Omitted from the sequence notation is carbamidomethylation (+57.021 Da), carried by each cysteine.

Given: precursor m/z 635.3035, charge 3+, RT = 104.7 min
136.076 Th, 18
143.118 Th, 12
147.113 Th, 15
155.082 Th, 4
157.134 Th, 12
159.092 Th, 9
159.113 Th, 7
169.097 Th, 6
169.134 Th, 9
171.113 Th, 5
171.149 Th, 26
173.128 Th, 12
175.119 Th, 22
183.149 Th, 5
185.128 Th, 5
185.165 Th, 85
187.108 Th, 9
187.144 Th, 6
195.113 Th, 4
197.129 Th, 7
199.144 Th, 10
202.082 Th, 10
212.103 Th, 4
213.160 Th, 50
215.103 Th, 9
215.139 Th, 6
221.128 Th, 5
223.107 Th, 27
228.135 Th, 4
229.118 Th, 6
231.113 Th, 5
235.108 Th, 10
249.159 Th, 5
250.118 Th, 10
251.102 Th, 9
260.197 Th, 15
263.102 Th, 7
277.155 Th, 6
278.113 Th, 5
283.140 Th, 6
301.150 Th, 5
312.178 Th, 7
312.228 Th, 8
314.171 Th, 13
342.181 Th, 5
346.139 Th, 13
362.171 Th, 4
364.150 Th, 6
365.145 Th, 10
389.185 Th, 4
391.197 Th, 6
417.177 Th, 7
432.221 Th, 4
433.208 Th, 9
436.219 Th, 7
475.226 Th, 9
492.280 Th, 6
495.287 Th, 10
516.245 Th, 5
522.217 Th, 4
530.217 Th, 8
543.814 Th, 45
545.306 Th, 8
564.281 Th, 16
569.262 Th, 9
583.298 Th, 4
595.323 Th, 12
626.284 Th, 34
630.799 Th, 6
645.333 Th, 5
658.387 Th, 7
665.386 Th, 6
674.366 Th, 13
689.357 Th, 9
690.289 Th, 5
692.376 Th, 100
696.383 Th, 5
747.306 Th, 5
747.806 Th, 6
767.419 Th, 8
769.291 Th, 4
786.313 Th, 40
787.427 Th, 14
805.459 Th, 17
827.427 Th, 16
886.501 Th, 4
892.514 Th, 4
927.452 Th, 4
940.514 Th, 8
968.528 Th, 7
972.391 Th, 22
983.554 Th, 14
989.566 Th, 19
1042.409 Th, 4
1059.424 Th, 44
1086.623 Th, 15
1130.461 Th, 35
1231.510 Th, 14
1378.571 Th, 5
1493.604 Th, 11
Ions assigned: 175.119 -> y_1, 312.178 -> y_2, 569.262 -> y_4, 626.284 -> y_5, 786.313 -> y_6, 972.391 -> y_7, 1059.424 -> y_8, 530.217 -> y_8++, 1130.461 -> y_9, 1231.510 -> y_10, 1378.571 -> y_11, 1493.604 -> y_12, 747.306 -> y_12++, 213.160 -> b_2, 312.228 -> b_3, 769.291 -> y_6-NH3, 185.165 -> a_2, 314.171 -> int. VVD, 346.139 -> int. DFT-H2O, 362.171 -> int. VDF, 364.150 -> int. DFT, 159.092 -> immonium W, 747.806 -> y_12++ isotope
Suggested sequence: LVVVDFTASWCGPCHR - secure
Formula: C84H126N24O23S2; Precursor error: +0.9 ppm; Explained intensity: 37%; Cleavages seen: 13 of 15; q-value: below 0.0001; Taxon: Dicentrarchus labrax

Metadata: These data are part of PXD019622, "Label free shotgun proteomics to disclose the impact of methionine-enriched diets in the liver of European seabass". Origin (species): Dicentrarchus labrax. Sample details: material: liver; time: 85 days of feeding. The proteins underwent trypsin digestion. Instrument = Q Exactive.